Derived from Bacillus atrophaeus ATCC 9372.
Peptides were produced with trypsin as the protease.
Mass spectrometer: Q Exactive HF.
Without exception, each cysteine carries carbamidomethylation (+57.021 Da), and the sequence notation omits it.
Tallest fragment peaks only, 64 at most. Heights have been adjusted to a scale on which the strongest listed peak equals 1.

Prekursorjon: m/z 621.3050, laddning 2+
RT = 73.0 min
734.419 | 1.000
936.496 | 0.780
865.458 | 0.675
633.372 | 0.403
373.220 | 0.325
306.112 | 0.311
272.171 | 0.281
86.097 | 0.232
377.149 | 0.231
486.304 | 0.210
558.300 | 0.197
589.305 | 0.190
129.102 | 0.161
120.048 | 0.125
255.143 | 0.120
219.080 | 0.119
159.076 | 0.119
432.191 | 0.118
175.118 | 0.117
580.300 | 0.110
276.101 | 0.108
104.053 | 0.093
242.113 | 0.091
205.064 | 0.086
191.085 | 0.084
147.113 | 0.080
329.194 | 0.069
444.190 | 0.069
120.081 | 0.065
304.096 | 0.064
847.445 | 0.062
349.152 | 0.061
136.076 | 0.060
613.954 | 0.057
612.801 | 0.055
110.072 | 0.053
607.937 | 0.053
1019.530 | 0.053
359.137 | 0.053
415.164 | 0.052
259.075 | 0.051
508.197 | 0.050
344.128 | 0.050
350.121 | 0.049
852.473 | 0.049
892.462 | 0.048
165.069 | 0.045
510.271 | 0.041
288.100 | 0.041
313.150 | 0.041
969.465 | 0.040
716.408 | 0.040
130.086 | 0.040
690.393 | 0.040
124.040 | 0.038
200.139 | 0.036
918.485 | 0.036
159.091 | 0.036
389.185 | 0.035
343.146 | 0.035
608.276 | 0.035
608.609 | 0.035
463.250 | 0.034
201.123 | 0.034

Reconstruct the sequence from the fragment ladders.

The precursor at m/z 621.3050 with charge 2+ has a neutral mass of 1240.595 Da.

y-ion ladder, read starting at the C-terminus, from H2O plus a proton (19.018):
y1 175.118: +156.100 = R
y2 272.171: +97.053 = P
y3 373.220: +101.049 = T
y4 486.304: +113.084 = L/I
y5 633.372: +147.068 = F
y6 734.419: +101.047 = T
y7 865.458: +131.039 = M
y8 936.496: +71.038 = A
Last y -> MH+ (whole peptide): 305.11 = unidentified residues

b ladder, read from the N-terminal end, beginning with a proton (1.007):
b2 159.076: +158.069 = a gap that may be A + S, or G + T (this step gives no order)
b3 306.112: +147.036 = M(+15.99)
b4 377.149: +71.037 = A

Sequence with mass gaps: <158.069>M[Oxidation]AMTFLTPR. I and L are not distinguished.

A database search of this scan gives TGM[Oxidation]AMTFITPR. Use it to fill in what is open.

158.069 = TG (calculated 158.069)
Its calculated mass is 1240.594 Da, and the precursor gives 1240.595.

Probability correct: 0.99
Annotated peaks:
imm. L/I	86.097
imm. M	104.053
imm. F	120.081
b2	159.076
y1	175.118
int. M[Oxidation]A-28	191.085
int. GM[Oxidation]	205.064
int. M[Oxidation]A	219.080
b3-64	242.113
y2-17	255.143
y2	272.171
int. GM[Oxidation]A	276.101
b3-18	288.100
b3	306.112
b4-64	313.150
a4	349.152
int. M[Oxidation]AM	350.121
b4-18	359.137
y3	373.220
b4	377.149
b5-64	444.190
y4	486.304
precursor-64^2+	589.305
y5	633.372
y6-18	716.408
y6	734.419
y7-18	847.445
y7	865.458
y8-18	918.485
y8	936.496
y9-64	1019.530